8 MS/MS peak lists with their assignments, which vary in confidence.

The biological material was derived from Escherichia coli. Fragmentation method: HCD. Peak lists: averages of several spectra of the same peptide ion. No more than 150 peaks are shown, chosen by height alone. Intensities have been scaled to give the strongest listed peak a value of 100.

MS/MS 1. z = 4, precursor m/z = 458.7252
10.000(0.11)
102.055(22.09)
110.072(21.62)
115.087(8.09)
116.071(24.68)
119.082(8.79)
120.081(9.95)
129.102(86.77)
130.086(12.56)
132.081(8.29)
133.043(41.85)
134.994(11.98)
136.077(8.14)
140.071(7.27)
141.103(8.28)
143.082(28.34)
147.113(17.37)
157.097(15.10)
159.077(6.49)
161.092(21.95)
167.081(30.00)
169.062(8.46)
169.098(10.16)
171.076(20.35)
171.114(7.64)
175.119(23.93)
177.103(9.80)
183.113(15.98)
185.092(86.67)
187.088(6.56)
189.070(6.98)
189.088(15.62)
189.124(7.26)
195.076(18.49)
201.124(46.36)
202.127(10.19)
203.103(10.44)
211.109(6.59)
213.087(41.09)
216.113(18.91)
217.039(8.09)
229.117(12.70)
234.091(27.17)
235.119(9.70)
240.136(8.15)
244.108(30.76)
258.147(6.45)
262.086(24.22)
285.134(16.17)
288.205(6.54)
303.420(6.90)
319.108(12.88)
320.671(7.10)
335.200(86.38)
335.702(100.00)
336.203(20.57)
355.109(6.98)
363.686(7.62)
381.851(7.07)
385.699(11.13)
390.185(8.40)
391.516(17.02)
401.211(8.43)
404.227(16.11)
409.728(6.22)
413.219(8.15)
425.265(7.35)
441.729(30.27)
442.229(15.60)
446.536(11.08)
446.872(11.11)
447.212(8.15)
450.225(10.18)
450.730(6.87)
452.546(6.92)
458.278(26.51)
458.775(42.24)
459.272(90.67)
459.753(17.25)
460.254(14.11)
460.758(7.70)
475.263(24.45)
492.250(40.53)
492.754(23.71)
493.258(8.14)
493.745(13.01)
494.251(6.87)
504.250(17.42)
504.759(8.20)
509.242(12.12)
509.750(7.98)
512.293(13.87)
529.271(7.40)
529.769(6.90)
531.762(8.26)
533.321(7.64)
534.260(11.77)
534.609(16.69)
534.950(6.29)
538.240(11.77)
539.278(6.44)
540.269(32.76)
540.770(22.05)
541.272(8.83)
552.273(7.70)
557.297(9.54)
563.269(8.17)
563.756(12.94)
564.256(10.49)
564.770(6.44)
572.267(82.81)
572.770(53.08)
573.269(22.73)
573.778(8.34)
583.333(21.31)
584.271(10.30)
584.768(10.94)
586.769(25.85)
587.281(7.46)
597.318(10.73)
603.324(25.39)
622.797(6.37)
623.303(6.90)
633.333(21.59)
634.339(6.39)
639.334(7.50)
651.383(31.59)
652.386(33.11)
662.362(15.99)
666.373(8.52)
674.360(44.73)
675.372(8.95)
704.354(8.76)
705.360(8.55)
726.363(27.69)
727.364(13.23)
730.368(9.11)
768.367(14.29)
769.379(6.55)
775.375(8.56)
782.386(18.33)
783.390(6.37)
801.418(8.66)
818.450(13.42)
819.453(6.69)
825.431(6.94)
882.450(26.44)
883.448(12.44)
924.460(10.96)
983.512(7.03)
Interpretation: LKAEDM(ox)AAANAM(ox)ASHLR
How sure: 0.90
Share of listed intensity explained: 11%
Protein's organism: Escherichia coli
Order not fixed by the main ion series: L1-D5, A9-N10
Peak labels: 102.06 (Imm-E) | 110.07 (Imm-H) | 175.12 (y1+) | 288.21 (y2+) | 401.21 (y7++) | 425.27 (y3+) | 450.23 (b9-H2O++) | 450.73 (b9-H2O++ isotope) | 493.75 (y9++) | 494.25 (y9++ isotope) | 512.29 (y4+) | 529.27 (y10++) | 529.77 (y10++ isotope) | 539.28 (b5-H2O+) | 540.27 (b5-NH3+) | 541.27 (b5-NH3+ isotope) | 557.30 (b5+) | 564.77 (y11++) | 583.33 (y5+) | 666.37 (y6-CH4SO+) | 704.35 (b6+) | 730.37 (y6+) | 775.38 (b7+) | 801.42 (y7+)

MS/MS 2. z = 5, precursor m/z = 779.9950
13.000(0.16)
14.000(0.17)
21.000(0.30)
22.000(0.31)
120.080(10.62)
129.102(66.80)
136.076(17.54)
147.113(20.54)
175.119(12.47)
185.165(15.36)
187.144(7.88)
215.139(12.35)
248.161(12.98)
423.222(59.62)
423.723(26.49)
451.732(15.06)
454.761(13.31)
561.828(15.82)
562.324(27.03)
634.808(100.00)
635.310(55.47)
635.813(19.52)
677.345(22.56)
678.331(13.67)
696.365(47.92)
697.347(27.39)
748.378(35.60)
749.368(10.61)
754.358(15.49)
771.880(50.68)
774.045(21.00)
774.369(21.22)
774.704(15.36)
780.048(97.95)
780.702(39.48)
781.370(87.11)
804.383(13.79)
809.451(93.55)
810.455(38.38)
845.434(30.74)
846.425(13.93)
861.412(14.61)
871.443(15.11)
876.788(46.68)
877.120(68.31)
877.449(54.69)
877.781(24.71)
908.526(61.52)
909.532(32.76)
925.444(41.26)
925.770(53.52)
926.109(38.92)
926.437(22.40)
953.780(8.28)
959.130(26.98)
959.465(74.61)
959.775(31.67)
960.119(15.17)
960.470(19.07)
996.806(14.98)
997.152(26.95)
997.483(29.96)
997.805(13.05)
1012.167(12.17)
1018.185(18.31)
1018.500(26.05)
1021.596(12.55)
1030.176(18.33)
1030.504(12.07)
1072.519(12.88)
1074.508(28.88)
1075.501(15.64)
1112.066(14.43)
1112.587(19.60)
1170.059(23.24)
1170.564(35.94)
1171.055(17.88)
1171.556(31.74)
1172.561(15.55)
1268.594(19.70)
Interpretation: KGGPLADGIVITPSHNPPEDGGIKYNPPN(deam)GGPADTNVTK
How sure: 0.90
Share of listed intensity explained: 72%
Protein's organism: Escherichia coli
Order not fixed by the main ion series: K1-G8, P13-N16, P17-I23, K24-N26, T35-V37
Peak labels: 129.10 (y1-H2O+) | 136.08 (Imm-Y) | 147.11 (y1+) | 187.14 (internal-IT-CO) | 215.14 (internal-IT) | 248.16 (y2+) | 423.22 (y8++) | 423.72 (y8++ isotope) | 451.73 (y9++) | 454.76 (b10++) | 561.83 (b12++) | 562.32 (y5+) | 634.81 (y13++) | 635.31 (y13++ isotope) | 635.81 (y13++ 2nd isotope) | 677.35 (y6+) | 696.37 (b8+) | 748.38 (y7+) | 809.45 (b9+) | 810.46 (b9+ isotope) | 845.43 (y8+) | 846.43 (y8+ isotope) | 876.79 (b26+++) | 877.12 (b26+++ isotope) | 877.45 (b26+++ 2nd isotope) | 877.78 (b26+++ 3rd isotope) | 908.53 (b10+) | 909.53 (b10+ isotope) | 925.44 (y27+++) | 925.77 (y27+++ isotope) | 926.11 (y27+++ 2nd isotope) | 926.44 (y27+++ 3rd isotope) | 959.13 (y28+++) | 959.47 (y10+) | 960.47 (y10+ isotope) | 996.81 (y29+++) | 997.15 (y29+++ isotope) | 997.48 (y29+++ 2nd isotope) | 997.81 (y29+++ 3rd isotope) | 1018.50 (b21-NH3++) | 1021.60 (b11+) | 1074.51 (y11+) | 1075.50 (y11+ isotope) | 1112.07 (b23++) | 1170.06 (y23++) | 1170.56 (y23++ isotope) | 1171.06 (y23++ 2nd isotope) | 1171.56 (y23++ 3rd isotope) | 1268.59 (y13+)

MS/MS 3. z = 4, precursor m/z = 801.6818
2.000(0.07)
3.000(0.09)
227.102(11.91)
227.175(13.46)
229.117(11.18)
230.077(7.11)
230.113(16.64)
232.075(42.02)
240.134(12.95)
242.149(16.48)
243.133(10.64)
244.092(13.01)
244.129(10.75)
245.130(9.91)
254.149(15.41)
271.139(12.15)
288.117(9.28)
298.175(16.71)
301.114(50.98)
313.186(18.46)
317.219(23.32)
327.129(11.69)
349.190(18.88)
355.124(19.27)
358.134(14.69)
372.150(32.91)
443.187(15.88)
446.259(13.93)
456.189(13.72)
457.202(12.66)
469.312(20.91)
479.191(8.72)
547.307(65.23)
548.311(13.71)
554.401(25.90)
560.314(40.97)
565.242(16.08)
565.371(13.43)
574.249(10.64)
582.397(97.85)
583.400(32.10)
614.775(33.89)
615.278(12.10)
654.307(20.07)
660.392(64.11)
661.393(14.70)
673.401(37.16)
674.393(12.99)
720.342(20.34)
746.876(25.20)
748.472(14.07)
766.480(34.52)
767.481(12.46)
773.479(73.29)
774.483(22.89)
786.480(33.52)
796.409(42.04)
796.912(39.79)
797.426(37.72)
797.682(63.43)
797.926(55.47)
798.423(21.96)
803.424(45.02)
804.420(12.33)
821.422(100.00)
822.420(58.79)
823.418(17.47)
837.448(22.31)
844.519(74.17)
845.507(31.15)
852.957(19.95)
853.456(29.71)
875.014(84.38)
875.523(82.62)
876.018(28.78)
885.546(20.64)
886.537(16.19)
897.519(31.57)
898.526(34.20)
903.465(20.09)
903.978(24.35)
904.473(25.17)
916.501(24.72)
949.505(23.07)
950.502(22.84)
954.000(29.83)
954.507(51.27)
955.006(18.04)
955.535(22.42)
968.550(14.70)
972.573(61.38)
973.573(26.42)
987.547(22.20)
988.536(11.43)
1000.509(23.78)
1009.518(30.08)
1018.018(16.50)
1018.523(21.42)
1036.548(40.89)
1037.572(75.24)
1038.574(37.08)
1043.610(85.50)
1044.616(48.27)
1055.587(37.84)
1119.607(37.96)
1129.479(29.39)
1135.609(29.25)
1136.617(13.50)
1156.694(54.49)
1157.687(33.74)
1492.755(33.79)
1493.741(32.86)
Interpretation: KLNLIPSMASIQ(deam)TTLVNNEVSKPLFDMAK
How sure: 0.55
Other candidates: KLNLIPSMASIQTTLVN(deam)NEVSKPLFDMAK (0.20); KLNLIPSMASIQTTLVNN(deam)EVSKPLFDMAK (0.20)
Too few site-determining ions to place the modification firmly.
Protein's organism: Escherichia coli
Peak labels under the best match: 298.18 (internal-IPS) | 313.19 (internal-SKP) | 349.19 (y3+) | 358.13 (internal-NNE) | 457.20 (internal-VNNE) | 469.31 (b4+) | 554.40 (a5+) | 565.37 (b5-NH3+) | 582.40 (b5+) | 583.40 (b5+ isotope) | 746.88 (y13++) | 748.47 (b7-H2O+) | 766.48 (b7+) | 767.48 (b7+ isotope) | 796.41 (y14++) | 796.91 (y14++ isotope) | 797.43 (precursor-NH3++++) | 797.68 (precursor-NH3++++ isotope) | 797.93 (precursor-NH3++++ 2nd isotope) | 821.42 (y7+) | 822.42 (y7+ isotope) | 823.42 (y7+ 2nd isotope) | 852.96 (y15++) | 853.46 (y15++ isotope) | 897.52 (b8+) | 898.53 (b8+ isotope) | 903.47 (y16++) | 903.98 (y16++ isotope) | 904.47 (y16++ 2nd isotope) | 949.51 (y8+) | 950.50 (y8+ isotope) | 954.00 (y17++) | 954.51 (y17++ isotope) | 955.01 (y17++ 2nd isotope) | 968.55 (b9+) | 1009.52 (y18-H2O++) | 1036.55 (y9+) | 1037.57 (b10-H2O+) | 1038.57 (b10-H2O+ isotope) | 1055.59 (b10+) | 1135.61 (y10+) | 1136.62 (y10+ isotope) | 1492.76 (y13+) | 1493.74 (y13+ isotope)

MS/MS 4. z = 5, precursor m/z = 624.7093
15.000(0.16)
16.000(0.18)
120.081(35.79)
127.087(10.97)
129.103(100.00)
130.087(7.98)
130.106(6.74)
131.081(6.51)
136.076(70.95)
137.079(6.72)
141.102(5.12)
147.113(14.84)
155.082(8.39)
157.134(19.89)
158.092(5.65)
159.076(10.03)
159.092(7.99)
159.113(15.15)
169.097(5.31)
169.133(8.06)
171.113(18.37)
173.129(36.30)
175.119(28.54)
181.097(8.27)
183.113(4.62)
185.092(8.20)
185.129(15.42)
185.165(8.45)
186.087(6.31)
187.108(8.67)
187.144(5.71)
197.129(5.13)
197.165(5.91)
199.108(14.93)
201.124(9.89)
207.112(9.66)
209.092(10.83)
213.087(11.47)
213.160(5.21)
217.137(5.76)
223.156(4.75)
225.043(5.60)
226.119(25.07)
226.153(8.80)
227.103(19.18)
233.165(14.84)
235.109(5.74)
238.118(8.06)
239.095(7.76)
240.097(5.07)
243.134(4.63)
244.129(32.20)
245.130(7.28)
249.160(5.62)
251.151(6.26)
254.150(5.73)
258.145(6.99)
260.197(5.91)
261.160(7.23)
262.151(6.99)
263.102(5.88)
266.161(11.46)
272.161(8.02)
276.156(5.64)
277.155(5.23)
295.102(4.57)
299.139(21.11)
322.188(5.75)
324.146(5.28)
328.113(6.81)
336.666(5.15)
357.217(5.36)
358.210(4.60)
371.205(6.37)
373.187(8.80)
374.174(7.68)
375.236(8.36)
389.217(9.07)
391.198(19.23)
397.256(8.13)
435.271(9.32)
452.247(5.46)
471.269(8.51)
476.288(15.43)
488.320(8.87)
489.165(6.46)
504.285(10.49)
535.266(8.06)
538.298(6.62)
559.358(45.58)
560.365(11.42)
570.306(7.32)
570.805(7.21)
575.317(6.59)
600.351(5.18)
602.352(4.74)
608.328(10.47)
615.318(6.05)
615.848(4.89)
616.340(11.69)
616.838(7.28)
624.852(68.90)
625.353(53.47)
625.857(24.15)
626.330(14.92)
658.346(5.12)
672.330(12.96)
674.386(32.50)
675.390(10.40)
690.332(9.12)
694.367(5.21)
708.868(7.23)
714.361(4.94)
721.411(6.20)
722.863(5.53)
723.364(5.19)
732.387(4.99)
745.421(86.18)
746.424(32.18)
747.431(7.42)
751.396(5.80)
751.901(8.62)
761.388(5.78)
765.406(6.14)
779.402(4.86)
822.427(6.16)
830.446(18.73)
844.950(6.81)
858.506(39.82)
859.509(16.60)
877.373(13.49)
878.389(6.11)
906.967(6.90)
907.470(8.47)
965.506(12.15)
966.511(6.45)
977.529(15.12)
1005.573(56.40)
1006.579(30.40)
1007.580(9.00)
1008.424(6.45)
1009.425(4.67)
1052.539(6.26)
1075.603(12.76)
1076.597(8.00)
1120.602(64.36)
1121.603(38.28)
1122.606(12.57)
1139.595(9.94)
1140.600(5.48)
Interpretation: KPYPEM(ox)DMVSIGPTITGPHSPDEQVHIK
How sure: 0.85
Other candidates: KPYPEMDM(ox)VSIGPTITGPHSPDEQVHIK (0.05)
Too few site-determining ions to place the modification firmly.
Share of listed intensity explained: 18%
Order not fixed by the main ion series: K1-P2, P4-E5, M6-D7, V9-I11, G12-T14, G17-H19, P21-V25
Peak labels under the best match: 129.10 (y1-H2O+) | 130.09 (y1-NH3+) | 130.11 (y1-H2O+ isotope) | 136.08 (Imm-Y) | 137.08 (Imm-Y isotope) | 147.11 (y1+) | 226.15 (b2+) | 260.20 (y2+) | 371.21 (b3-H2O+) | 389.22 (b3+) | 397.26 (y3+) | 615.32 (b5+) | 672.33 (y12++) | 714.36 (y13-NH3++) | 722.86 (y13++) | 723.36 (y13++ isotope) | 779.40 (y14++) | 877.37 (b7+) | 878.39 (b7+ isotope) | 906.97 (y17++) | 907.47 (y17++ isotope) | 965.51 (y8+) | 966.51 (y8+ isotope) | 1008.42 (b8+) | 1009.43 (b8+ isotope) | 1052.54 (y9+)

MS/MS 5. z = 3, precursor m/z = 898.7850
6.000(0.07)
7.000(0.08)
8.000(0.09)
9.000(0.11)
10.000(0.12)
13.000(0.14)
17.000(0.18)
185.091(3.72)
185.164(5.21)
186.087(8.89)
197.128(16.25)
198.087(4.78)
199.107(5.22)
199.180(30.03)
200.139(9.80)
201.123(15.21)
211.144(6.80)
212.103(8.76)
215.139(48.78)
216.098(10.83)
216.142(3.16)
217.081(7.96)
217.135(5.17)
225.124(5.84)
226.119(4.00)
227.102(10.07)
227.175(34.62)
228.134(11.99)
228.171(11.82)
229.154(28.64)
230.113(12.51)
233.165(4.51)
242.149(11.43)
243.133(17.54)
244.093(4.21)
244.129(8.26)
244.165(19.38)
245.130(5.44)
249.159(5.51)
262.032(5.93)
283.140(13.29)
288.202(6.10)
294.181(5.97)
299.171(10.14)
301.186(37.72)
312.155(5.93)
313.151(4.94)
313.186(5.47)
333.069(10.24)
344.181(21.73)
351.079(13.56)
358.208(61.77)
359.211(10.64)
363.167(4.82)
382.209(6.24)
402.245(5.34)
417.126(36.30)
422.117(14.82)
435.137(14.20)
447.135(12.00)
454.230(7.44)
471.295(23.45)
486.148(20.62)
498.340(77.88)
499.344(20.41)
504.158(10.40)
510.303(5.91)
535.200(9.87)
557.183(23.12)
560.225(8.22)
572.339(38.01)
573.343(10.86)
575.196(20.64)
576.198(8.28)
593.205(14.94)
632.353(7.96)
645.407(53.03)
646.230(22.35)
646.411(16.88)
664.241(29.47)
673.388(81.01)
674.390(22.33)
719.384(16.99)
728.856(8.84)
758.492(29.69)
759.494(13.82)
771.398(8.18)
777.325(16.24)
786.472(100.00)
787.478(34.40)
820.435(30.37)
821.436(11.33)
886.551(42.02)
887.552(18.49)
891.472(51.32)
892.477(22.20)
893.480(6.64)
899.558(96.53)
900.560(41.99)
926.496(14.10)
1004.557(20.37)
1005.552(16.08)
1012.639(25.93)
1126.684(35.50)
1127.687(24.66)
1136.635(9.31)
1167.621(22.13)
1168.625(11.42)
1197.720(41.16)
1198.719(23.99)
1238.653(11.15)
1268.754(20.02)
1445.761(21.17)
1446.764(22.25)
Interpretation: KNESQLALDGGDN(deam)LAYIATSMVNLR
How sure: 0.70
Other candidates: KN(deam)ESQLALDGGDNLAYIATSMVNLR (0.20)
Too few site-determining ions to place the modification firmly.
Protein's organism: Escherichia coli
Peak labels under the best match: 226.12 (b2-NH3+) | 230.11 (b4++) | 288.20 (y2+) | 402.25 (y3+) | 632.35 (y5+) | 719.38 (y6+) | 728.86 (b14++) | 771.40 (b7+) | 820.44 (y7+) | 821.44 (y7+ isotope) | 891.47 (y8+) | 892.48 (y8+ isotope) | 893.48 (y8+ 2nd isotope) | 1004.56 (y9+) | 1005.55 (y9+ isotope) | 1167.62 (y10+) | 1168.63 (y10+ isotope) | 1238.65 (y11+)

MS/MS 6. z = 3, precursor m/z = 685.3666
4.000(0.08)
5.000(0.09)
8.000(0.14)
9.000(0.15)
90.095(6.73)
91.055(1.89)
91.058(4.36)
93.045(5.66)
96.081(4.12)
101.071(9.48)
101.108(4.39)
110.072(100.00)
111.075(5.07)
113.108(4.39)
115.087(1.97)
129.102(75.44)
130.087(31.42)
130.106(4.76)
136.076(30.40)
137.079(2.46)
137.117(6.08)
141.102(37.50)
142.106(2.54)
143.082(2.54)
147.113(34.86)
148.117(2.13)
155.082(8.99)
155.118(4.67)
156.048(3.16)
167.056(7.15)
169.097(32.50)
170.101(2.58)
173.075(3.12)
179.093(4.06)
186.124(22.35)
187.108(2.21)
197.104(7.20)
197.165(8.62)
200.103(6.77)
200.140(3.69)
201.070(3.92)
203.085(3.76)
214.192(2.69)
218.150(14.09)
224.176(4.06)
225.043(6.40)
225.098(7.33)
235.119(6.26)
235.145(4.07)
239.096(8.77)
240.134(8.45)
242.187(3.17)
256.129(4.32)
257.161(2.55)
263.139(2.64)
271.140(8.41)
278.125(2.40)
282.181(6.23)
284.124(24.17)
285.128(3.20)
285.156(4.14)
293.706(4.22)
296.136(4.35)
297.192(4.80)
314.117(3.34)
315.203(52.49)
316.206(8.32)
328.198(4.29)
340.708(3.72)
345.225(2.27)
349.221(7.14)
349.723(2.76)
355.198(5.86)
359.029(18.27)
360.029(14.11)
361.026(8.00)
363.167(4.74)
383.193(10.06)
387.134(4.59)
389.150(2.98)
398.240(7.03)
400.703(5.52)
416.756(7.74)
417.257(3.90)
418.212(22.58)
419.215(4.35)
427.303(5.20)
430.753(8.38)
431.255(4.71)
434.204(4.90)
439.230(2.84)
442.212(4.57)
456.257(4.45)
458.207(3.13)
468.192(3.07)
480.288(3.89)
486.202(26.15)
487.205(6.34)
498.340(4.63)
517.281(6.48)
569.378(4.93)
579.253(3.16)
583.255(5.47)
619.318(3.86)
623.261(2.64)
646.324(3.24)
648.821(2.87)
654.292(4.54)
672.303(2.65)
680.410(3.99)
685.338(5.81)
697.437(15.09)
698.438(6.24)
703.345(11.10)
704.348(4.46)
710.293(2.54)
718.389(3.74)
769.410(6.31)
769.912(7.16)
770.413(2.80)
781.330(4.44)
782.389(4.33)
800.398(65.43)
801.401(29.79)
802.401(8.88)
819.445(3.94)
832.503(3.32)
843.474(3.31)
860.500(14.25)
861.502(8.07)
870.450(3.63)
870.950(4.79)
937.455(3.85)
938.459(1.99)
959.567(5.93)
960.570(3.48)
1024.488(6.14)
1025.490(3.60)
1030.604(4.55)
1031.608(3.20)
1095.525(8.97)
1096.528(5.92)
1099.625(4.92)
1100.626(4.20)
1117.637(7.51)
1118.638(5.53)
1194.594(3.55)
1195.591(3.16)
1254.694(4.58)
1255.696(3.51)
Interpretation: KIKAAQYVASHGPEVC(cam)PAK
How sure: 0.50
Other candidates: KIKAAQYVASHPGEVC(cam)PAK (0.25)
The peaks leave doubt about the order of one residue pair.
Peak labels under the best match: 101.07 (Imm-Q) | 101.11 (a1+) | 110.07 (Imm-H) | 111.08 (Imm-H isotope) | 129.10 (y1-H2O+) | 130.09 (y1-NH3+) | 130.11 (y1-H2O+ isotope) | 136.08 (Imm-Y) | 137.08 (Imm-Y isotope) | 147.11 (y1+) | 148.12 (y1+ isotope) | 200.14 (y2-H2O+) | 214.19 (a2+) | 218.15 (y2+) | 224.18 (b2-H2O+) | 242.19 (b2+) | 271.14 (internal-AAQ) | 278.13 (internal-ASH-H2O) | 284.12 (internal-GPE) | 285.13 (internal-GPE isotope) | 296.14 (internal-ASH) | 297.19 (y3-H2O+) | 315.20 (y3+) | 316.21 (y3+ isotope) | 363.17 (internal-AQY) | 383.19 (internal-GPEV) | 389.15 (internal-EVC(cam)) | 400.70 (y7++) | 434.20 (internal-AAQY) | 458.21 (y4-NH3+) | 486.20 (internal-PEVC(cam)) | 487.21 (internal-PEVC(cam) isotope) | 583.26 (internal-PEVC(cam)P) | 654.29 (internal-PEVC(cam)PA) | 703.35 (y6+) | 704.35 (y6+ isotope) | 782.39 (y7-H2O+) | 800.40 (y7+) | 801.40 (y7+ isotope) | 802.40 (y7+ 2nd isotope) | 870.45 (b16++) | 870.95 (b16++ isotope) | 1254.69 (b12+) | 1255.70 (b12+ isotope)

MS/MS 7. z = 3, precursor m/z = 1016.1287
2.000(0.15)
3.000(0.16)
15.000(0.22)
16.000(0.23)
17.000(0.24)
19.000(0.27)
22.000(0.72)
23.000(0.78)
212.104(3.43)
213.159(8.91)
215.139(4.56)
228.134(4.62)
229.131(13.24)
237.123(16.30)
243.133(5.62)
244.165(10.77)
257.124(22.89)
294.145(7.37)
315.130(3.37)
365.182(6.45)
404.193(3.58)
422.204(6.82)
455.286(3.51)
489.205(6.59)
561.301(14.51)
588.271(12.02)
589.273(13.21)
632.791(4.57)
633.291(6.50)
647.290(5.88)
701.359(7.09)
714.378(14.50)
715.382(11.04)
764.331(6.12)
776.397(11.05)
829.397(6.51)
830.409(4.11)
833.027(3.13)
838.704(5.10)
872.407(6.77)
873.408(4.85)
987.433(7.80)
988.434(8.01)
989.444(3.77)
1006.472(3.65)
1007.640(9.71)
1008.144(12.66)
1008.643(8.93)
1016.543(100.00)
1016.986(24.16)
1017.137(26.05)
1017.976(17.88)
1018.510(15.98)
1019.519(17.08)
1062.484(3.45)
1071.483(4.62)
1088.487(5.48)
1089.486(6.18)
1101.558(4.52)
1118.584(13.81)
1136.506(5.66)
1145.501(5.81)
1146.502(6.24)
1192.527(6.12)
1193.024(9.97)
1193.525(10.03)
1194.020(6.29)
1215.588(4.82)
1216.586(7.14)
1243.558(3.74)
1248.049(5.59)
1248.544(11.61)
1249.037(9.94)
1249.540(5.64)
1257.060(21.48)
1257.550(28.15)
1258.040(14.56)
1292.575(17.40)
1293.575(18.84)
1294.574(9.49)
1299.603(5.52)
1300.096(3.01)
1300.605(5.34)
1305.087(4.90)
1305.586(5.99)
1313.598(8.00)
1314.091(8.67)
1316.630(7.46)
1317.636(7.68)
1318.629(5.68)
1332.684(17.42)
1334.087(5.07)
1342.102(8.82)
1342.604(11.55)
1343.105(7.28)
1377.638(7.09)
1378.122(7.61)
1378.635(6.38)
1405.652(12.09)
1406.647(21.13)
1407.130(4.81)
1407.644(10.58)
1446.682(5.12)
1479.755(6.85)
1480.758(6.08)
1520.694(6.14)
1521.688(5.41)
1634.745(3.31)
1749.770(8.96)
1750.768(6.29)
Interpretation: LGWSQYHDTGFINNN(deam)GPTHENQLGAGAF
How sure: 0.40
Other candidates: LGWSQYHDTGFINNNGPTHEN(deam)QLGAGAF (0.20); LGWSQYHDTGFIN(deam)NNGPTHENQLGAGAF (0.15); LGWSQYHDTGFINN(deam)NGPTHENQLGAGAF (0.10)
Too few site-determining ions to place the modification firmly.
Protein's organism: Escherichia coli
Peak labels under the best match: 237.12 (y2+) | 257.12 (internal-GAGA) | 294.15 (y3+) | 365.18 (y4+) | 422.20 (y5+) | 872.41 (b7+) | 873.41 (b7+ isotope) | 987.43 (b8+) | 988.43 (b8+ isotope) | 989.44 (b8+ 2nd isotope) | 1088.49 (b9+) | 1089.49 (b9+ isotope) | 1145.50 (b10+) | 1146.50 (b10+ isotope) | 1192.53 (b21++) | 1193.02 (b21++ isotope) | 1193.53 (b21++ 2nd isotope) | 1194.02 (b21++ 3rd isotope) | 1248.05 (b22-NH3++) | 1248.54 (b22-NH3++ isotope) | 1249.04 (b22-NH3++ 2nd isotope) | 1249.54 (b22-NH3++ 3rd isotope) | 1292.58 (b11+) | 1293.58 (y24-NH3++) | 1405.65 (b12+)

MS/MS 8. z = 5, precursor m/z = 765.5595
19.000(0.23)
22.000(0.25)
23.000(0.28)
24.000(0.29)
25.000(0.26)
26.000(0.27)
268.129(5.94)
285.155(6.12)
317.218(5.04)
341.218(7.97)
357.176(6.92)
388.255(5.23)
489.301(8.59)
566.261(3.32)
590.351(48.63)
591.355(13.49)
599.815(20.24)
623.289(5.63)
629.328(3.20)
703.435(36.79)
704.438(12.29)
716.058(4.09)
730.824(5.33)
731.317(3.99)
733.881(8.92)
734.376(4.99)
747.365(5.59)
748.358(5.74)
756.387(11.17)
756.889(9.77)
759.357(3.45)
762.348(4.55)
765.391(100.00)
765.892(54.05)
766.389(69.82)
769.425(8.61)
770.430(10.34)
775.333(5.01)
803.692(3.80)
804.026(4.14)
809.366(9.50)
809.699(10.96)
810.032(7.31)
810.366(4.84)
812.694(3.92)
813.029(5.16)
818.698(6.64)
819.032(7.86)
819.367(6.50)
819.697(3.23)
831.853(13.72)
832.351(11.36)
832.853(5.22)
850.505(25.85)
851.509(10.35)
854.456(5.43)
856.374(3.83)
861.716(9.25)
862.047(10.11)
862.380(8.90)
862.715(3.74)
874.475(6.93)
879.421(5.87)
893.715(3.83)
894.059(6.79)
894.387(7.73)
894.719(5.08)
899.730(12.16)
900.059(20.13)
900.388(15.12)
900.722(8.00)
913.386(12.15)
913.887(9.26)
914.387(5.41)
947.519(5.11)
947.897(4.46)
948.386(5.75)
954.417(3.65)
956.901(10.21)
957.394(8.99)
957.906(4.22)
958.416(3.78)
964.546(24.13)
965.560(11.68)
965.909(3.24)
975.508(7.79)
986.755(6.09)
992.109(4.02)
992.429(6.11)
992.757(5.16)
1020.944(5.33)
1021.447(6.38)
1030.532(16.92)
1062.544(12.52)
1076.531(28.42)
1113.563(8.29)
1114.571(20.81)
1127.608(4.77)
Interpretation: KGNTSLYDHNDNTSDYSKN(deam)GAGIENYNFITTAGLK
How sure: 0.90
Other candidates: KGNTSLYDHNDNTSDYSKNGAGIEN(deam)YNFITTAGLK (0.10)
Too few site-determining ions to place the modification firmly.
Share of listed intensity explained: 46%
Order not fixed by the main ion series: K1-D8, H9-T13, S14-D15, N19-I23, G33-K35
Peak labels under the best match: 317.22 (y3+) | 357.18 (internal-IEN) | 388.26 (y4+) | 489.30 (y5+) | 590.35 (y6+) | 591.36 (y6+ isotope) | 703.44 (y7+) | 704.44 (y7+ isotope) | 730.82 (b13++) | 731.32 (b13++ isotope) | 733.88 (y13-NH3++) | 734.38 (y13-NH3++ isotope) | 747.37 (b7-NH3+) | 818.70 (b23+++) | 819.03 (b23+++ isotope) | 819.37 (b23+++ 2nd isotope) | 819.70 (b23+++ 3rd isotope) | 831.85 (b15++) | 832.35 (b15++ isotope) | 832.85 (b15++ 2nd isotope) | 850.51 (y8+) | 851.51 (y8+ isotope) | 861.72 (b24+++) | 862.05 (b24+++ isotope) | 862.38 (b24+++ 2nd isotope) | 862.72 (b24+++ 3rd isotope) | 879.42 (b8+) | 899.73 (b25+++) | 900.06 (b25+++ isotope) | 900.39 (b25+++ 2nd isotope) | 900.72 (b25+++ 3rd isotope) | 913.39 (b16++) | 913.89 (b16++ isotope) | 914.39 (b16++ 2nd isotope) | 947.52 (y9-NH3+) | 947.90 (b17-H2O++) | 948.39 (b17-NH3++) | 956.90 (b17++) | 957.39 (b17++ isotope) | 957.91 (b17++ 2nd isotope) | 958.42 (b17++ 3rd isotope) | 964.55 (y9+) | 965.56 (y9+ isotope) | 1020.94 (b18++) | 1021.45 (b18++ isotope) | 1127.61 (y10+)